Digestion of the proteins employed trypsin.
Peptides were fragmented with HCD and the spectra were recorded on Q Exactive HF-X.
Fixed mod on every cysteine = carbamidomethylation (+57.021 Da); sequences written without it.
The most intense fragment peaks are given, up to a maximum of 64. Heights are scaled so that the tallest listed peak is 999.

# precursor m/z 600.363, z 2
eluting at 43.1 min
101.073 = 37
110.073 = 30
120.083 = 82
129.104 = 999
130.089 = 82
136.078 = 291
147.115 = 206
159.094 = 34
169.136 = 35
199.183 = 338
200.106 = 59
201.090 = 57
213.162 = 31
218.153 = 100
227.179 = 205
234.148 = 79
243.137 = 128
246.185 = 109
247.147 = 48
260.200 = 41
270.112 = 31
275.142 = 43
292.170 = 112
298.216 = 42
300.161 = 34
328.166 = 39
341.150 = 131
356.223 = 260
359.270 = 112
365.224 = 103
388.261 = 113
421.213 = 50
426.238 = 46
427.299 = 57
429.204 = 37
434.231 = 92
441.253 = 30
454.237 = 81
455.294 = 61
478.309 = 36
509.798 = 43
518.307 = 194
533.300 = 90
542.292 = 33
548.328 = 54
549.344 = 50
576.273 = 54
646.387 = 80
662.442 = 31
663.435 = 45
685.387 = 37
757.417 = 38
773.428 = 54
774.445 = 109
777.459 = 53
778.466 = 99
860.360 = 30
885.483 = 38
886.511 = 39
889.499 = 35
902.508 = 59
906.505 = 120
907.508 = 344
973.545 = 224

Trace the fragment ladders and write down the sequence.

With a charge of 2+, the precursor at m/z 600.363 amounts to 1198.711 Da as a neutral molecule.

From the C-terminus, the y series, with water plus one proton (19.018) as its origin:
y1 147.115: +128.097 = K
y2 234.148: +87.033 = S
y4 434.231: +200.083 = a gap that may be A + E (this step gives no order)
y5 533.300: +99.069 = V
y6 646.387: +113.087 = L/I
y7 774.445: +128.058 = Q
y8 902.508: +128.063 = Q
y9 973.545: +71.037 = A
Difference between MH+ and the last y ion: 226.17 = perhaps L/I + L/I

b series | from N-terminus | start H+ (1.007):
b2 227.179: +226.172 = perhaps L/I + L/I
b3 298.216: +71.037 = A

Partial sequence: (226.172 Da)AQQLV(200.083 Da)SK. I and L are not distinguished.

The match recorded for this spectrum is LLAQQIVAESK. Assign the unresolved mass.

226.172 = LL (calculated 226.168)
200.083 = AE (calculated 200.080)
Whole peptide: calculated 1198.692 Da, measured 1198.711.

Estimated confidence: secure, 99%
Fragment assignments:
ion	m/z
y1	147.12
y2	234.15
y4	434.23
y5	533.30
y6	646.39
y7	774.45
y8	902.51
y9	973.55
b2	227.18
b3	298.22
y1-H2O	129.10
y1-NH3	130.09
y7-NH3	757.42
y8-NH3	885.48
a2	199.18
internal-VAE	300.16
internal-AQQ	328.17
internal-LAQQ	441.25
Imm-Q	101.07
Another precursor seems to contribute: YKEDIALFAK, 2+, precursor 599.34. Ions: y2 218.15, b2 292.17, y3 365.22, b3 421.21, y4 478.31, y5 549.34, y7 777.46, y8 906.51